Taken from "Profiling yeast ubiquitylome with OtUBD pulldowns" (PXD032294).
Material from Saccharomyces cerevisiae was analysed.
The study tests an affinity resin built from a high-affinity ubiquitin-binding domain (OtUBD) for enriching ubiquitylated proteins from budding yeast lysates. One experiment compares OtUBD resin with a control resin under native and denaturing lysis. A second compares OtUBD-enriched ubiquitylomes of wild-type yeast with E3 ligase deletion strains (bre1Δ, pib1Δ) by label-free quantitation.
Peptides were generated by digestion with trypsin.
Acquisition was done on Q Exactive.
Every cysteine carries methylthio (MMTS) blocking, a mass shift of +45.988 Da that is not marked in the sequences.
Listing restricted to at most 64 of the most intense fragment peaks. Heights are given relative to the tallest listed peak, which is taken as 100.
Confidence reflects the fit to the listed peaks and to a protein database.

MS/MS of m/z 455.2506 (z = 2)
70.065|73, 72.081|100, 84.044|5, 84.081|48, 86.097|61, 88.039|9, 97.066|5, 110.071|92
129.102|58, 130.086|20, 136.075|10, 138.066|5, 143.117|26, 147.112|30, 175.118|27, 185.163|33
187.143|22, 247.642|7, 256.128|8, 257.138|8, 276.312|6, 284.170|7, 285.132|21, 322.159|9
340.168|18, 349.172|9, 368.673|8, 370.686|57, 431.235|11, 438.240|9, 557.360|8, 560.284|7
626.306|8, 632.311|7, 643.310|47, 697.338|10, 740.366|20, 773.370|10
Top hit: LVHEFHK
Estimated probability: 98%
Close rivals: none
Elemental formula: C43H64N12O10; Mass error: -0.2 ppm; Bond coverage: 5 of 6; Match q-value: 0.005; From protein: DNA-directed RNA polymerase I subunit RPA190 (RPA190, P10964); Location: 219-225; Species: Saccharomyces cerevisiae; Order taken from the database: L1-V2
Matched peaks:
70.065|73 [unassigned], 72.081|100 [immonium V], 84.044|5 [immonium E-H2O], 84.081|48 [immonium K-NH3], 86.097|61 [immonium L/I], 88.039|9 [unassigned], 97.066|5 [unassigned], 110.071|92 [immonium H]
129.102|58 [y1-H2O], 130.086|20 [y1-NH3], 136.075|10 [unassigned], 138.066|5 [unassigned], 143.117|26 [unassigned], 147.112|30 [y1], 175.118|27 [unassigned], 185.163|33 [a2]
187.143|22 [unassigned], 247.642|7 [unassigned], 256.128|8 [unassigned], 257.138|8 [int FH-CO], 276.312|6 [unassigned], 284.170|7 [y2], 285.132|21 [int FH], 322.159|9 [unassigned]
340.168|18 [y5-H2O++], 349.172|9 [y5++], 368.673|8 [unassigned], 370.686|57 [unassigned], 431.235|11 [y3], 438.240|9 [unassigned], 557.360|8 [unassigned], 560.284|7 [y4]
626.306|8 [unassigned], 632.311|7 [unassigned], 643.310|47 [unassigned], 697.338|10 [y5], 740.366|20 [unassigned], 773.370|10 [unassigned]